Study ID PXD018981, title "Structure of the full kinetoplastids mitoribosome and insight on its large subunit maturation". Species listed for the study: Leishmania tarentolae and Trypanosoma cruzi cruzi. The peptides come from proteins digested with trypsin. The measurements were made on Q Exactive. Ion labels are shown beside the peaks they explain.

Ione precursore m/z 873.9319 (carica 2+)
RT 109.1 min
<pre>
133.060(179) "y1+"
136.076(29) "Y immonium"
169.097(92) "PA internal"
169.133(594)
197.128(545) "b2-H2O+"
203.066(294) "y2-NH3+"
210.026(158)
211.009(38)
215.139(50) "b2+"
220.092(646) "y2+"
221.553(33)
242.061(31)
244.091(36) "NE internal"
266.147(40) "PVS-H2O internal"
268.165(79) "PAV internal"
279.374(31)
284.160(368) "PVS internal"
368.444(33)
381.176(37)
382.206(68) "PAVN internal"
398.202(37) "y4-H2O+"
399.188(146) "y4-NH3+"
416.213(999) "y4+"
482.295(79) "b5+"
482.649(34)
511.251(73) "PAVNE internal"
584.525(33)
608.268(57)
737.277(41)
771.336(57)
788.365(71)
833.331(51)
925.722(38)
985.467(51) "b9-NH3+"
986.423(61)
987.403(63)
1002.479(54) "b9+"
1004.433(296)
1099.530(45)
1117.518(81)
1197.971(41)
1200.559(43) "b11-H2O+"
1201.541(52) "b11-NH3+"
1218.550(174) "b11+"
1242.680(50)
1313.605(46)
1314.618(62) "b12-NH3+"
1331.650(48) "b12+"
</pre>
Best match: LTPAVNENYTDIPVSN
ID confidence: strong, 90%
Could also be: n/a
Mods: none; Elemental formula: C76H119N19O28; Calculated mass: 1745.8472 Da; Precursor mass error: +1.2 ppm; Matched intensity: 68%; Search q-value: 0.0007